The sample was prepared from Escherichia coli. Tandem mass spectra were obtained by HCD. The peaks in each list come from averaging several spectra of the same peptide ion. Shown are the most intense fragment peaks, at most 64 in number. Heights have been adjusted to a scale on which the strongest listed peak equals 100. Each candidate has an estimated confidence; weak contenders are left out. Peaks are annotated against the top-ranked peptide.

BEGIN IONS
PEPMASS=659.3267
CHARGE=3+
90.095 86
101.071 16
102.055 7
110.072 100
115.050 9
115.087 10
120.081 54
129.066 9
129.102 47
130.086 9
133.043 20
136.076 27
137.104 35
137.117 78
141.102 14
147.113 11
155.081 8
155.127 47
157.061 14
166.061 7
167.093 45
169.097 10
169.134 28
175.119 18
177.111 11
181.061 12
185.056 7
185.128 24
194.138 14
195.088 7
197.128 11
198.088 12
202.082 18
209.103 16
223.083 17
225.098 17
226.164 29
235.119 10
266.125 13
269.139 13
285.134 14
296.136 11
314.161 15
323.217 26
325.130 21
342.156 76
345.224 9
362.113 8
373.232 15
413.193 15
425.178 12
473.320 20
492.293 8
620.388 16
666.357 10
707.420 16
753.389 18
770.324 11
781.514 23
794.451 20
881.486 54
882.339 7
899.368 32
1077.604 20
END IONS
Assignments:
immonium H: 110.072
immonium F: 120.081
y8: 881.486
y1-18: 129.102
b8: 899.368
y4: 473.320
y7: 794.451
y10: 1077.604
immonium C(cam): 133.043
b2: 202.082
y5: 620.388
y6: 707.420
int. SHAE: 425.178
int. SHA: 296.136
b7: 770.324
y1: 147.113
y1-17: 130.086
b3: 362.113
b2-17: 185.056
immonium E: 102.055
b8-17: 882.339
Candidate peptides:
1) SNC[+57.0215]ISHAEPVSSSFAVRK, 0.99
Matched intensity: 35%
Bond coverage: 10 of 17
Protein's organism: Escherichia coli
Residues the ladder does not order: S1-N2, I4-A7, P9-V10, A15-R17